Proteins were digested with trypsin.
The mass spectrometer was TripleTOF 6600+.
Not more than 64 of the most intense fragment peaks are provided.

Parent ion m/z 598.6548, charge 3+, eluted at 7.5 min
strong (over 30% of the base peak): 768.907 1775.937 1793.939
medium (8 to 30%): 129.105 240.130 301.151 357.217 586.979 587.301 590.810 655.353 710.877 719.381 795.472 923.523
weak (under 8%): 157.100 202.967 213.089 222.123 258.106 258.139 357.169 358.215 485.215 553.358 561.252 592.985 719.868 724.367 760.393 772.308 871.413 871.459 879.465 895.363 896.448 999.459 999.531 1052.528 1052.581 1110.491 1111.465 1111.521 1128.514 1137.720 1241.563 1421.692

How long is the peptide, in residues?
14 residues in total.

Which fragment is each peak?
553.358 = y4; 795.472 = y6; 1052.581 = y8; 655.353 = y10²⁺; 719.381 = y11²⁺; 768.907 = y12²⁺; 357.217 = b3; 871.413 = b7; 999.459 = b8; 1128.514 = b9; 760.393 = y12-NH3²⁺; 240.130 = b2-H2O; 724.367 = b6-H2O; 1110.491 = b9-H2O; 592.985 = precursor-NH3³⁺; 1793.939 = precursor

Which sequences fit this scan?
EKVQEQEQEIHKIR
How sure: confident

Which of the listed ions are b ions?
b3, b7, b8 and b9.